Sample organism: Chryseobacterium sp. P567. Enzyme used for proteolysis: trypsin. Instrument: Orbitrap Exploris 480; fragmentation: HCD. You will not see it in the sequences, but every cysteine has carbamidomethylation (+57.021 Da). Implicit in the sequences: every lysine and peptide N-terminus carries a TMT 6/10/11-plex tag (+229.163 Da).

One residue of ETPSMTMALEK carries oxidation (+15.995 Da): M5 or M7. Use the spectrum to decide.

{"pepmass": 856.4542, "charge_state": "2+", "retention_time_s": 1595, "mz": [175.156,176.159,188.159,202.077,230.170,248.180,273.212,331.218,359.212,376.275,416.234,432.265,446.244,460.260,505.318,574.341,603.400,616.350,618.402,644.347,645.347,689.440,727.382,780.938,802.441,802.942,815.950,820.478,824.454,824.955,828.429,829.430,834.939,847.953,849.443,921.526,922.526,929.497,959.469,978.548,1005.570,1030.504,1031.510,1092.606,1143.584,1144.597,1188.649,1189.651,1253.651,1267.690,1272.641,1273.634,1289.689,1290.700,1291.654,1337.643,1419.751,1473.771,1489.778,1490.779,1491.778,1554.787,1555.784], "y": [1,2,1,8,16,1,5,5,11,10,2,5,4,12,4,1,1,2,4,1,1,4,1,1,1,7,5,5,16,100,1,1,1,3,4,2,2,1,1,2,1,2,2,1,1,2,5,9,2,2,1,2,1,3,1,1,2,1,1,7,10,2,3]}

Assigned site M5: ETPSM(ox)TMALEK. y5 at 820.478 and y6 at 921.526 can be matched with the modification on M5, but not with it on M7.

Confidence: near certain
Annotation: 230.170 tag ion | 331.218 a1 | 359.212 b1 | 376.275 y1 | 432.265 a2 | 460.260 b2 | 505.318 y2 | 616.350 a4 | 618.402 y3 | 644.347 b4 | 689.440 y4 | 727.382 b5-CH4SO | 820.478 y5 | 824.454 precursor-CH4SO 2+ | 828.429 b6-CH4SO | 829.430 b6-CH4SO isotope | 921.526 y6 | 922.526 y6 isotope | 959.469 b7-CH4SO | 1030.504 b8-CH4SO | 1143.584 b9-CH4SO | 1188.649 y9-CH4SO | 1272.641 b10-CH4SO | 1273.634 b10-CH4SO isotope | 1289.689 y10-CH4SO